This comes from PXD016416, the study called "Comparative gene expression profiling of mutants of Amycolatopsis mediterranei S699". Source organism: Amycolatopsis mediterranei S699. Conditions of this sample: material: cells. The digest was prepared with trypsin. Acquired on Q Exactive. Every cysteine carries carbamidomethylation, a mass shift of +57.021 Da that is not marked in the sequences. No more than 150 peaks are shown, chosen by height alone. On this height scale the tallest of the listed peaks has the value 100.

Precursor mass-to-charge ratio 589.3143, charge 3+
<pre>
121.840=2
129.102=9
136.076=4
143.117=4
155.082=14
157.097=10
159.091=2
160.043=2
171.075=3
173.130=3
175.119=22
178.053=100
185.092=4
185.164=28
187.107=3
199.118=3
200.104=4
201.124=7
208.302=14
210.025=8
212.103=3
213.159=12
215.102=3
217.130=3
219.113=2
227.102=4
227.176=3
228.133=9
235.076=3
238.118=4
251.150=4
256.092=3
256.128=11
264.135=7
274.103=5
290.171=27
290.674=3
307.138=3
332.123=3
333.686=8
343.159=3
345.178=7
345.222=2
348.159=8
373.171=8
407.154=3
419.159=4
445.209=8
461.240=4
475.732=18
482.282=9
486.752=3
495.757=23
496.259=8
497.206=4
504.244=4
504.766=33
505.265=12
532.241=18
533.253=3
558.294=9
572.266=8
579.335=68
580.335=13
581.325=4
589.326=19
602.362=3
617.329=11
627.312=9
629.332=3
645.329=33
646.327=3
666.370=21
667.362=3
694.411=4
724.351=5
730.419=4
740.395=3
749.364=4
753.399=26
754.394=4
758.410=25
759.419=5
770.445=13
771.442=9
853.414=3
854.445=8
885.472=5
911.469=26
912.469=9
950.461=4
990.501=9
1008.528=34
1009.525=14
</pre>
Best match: SPSM[+15.9949]LLIPGTSSPGHLR, 0.99
PTMs: oxidation on M4; Error: +1.0 ppm; Share of listed intensity explained: 61%; Bonds covered: 12 of 16; Protein: Oxidoreductase (RAM_41750, A0A9R0P5V8); Taxon: Amycolatopsis mediterranei
Assignments: 155.082 -> internal PG, 157.097 -> a2, 175.119 -> y1, 185.092 -> b2, 227.176 -> internal LL, 235.076 -> internal SM[+15.9949], 238.118 -> internal PGT-H2O, 251.150 -> internal HL, 256.128 -> internal PGT, 290.171 -> y5++, 290.674 -> y5++ isotope, 333.686 -> y6++, 343.159 -> internal PGTS, 348.159 -> internal SM[+15.9949]L, 373.171 -> internal TSSP, 419.159 -> b4, 445.209 -> internal PSM[+15.9949]L, 461.240 -> internal SM[+15.9949]LL, 482.282 -> y4, 495.757 -> y10-H2O++, 496.259 -> y10-H2O++ isotope, 504.244 -> a5, 504.766 -> y10++, 505.265 -> y10++ isotope, 532.241 -> b5, 558.294 -> internal PSM[+15.9949]LL, 579.335 -> y5, 580.335 -> y5 isotope, 581.325 -> b6-CH4SO, 617.329 -> a6, 627.312 -> b6-H2O, 645.329 -> b6, 646.327 -> b6 isotope, 666.370 -> y6, 694.411 -> b7-CH4SO, 730.419 -> a7, 740.395 -> b7-H2O, 753.399 -> y7, 758.410 -> b7, 759.419 -> b7 isotope, 854.445 -> y8, 911.469 -> y9, 912.469 -> y9 isotope, 990.501 -> y10-H2O, 1008.528 -> y10, 1009.525 -> y10 isotope